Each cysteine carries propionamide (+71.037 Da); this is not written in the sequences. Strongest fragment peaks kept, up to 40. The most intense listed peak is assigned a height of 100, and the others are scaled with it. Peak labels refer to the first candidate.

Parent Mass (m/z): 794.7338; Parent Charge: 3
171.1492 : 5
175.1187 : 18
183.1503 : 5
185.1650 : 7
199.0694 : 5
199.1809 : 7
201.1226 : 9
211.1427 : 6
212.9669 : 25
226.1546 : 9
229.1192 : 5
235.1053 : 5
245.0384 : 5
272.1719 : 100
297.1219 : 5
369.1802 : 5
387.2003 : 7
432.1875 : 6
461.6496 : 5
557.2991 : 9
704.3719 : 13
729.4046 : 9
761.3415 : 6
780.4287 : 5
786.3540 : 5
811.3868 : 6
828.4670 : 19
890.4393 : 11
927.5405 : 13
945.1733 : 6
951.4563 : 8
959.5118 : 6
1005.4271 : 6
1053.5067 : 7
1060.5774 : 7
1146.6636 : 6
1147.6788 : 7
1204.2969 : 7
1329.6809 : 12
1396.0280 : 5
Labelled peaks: 175.1187 [y1] | 201.1226 [internal VE-CO] | 229.1192 [internal VE] | 272.1719 [y2] | 387.2003 [y3] | 557.2991 [y5] | 704.3719 [y6] | 729.4046 [b8] | 828.4670 [b9] | 927.5405 [b10] | 1053.5067 [y8] | 1329.6809 [b14]
Top hit: AGIHGPPVVVEGSEYWFVADPR (probable)
Mods: none; Explained intensity: 54%; Backbone bonds with an ion: 9 of 21; Neutral mass: 2381.180 Da

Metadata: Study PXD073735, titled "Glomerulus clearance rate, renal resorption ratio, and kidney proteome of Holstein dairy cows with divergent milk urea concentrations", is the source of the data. The specimen is from Bos taurus. Sample conditions: strain: German Holstein; material: kidney cortex and medulla; medium: total mixed ration, 15% crude protein. Digestion protease: trypsin. These spectra were measured on Q Exactive HF.